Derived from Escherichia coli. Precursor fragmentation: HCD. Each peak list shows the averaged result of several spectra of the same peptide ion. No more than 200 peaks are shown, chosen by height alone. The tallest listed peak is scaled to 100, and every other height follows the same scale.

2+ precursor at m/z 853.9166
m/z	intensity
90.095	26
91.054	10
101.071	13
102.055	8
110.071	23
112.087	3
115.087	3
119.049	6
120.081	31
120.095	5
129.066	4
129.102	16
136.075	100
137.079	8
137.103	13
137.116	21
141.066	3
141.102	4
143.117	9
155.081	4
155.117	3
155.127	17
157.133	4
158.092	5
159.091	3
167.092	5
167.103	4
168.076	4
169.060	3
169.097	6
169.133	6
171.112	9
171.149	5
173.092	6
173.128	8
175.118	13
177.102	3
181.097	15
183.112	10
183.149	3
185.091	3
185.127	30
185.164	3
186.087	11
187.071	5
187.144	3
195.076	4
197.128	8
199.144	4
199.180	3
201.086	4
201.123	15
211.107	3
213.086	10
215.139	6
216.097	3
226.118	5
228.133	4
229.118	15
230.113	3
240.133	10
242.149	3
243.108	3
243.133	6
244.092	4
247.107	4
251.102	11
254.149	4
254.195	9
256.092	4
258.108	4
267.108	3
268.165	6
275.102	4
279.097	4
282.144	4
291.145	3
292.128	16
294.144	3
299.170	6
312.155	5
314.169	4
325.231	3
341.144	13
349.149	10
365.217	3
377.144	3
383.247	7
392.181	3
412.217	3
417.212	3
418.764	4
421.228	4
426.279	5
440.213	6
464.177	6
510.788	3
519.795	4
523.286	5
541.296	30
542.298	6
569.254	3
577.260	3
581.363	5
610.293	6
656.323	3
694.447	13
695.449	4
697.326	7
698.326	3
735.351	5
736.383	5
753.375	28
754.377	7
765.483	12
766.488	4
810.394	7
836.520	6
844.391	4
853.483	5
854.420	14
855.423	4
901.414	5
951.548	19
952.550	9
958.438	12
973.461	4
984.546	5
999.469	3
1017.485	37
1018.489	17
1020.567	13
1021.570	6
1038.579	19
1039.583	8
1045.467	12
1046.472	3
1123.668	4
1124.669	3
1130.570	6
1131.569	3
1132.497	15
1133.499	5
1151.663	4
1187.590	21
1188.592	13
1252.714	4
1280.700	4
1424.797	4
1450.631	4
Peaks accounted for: 101.071 [imm(Q)] | 102.055 [imm(E)] | 136.075 [imm(Y)] | 137.079 [imm(Y) 13C] | 185.127 [y1] | 201.123 [a2] | 211.107 [b2-H2O] | 229.118 [b2] | 299.170 [internal QGI] | 314.169 [y2] | 341.144 [internal PDQ] | 349.149 [internal YQG] | 392.181 [b3] | 440.213 [internal PDQV] | 464.177 [internal DYQG] | 523.286 [y4-H2O] | 541.296 [y4] | 542.298 [y4 13C] | 569.254 [internal PDQVE] | 577.260 [b5] | 656.323 [y5] | 753.375 [y6] | 754.377 [y6 13C] | 999.469 [y8-H2O] | 1017.485 [y8] | 1018.489 [y8 13C] | 1130.570 [y9] | 1131.569 [y9 13C] | 1187.590 [y10] | 1188.592 [y10 13C]
Suggested sequence: LDYQGIYTPDQVER[Label:13C(6)15N(4)]
Match confidence: 0.99
Elemental formula: C69[13C]6H113N15[15N]4O26; Monoisotopic mass: 1705.8187 Da; Matched intensity: 34%; Bonds covered: 10 of 13; Protein: Large ribosomal RNA subunit accumulation protein YceD (yceD, P0AB28); Location: 20-33; Protein's organism: Escherichia coli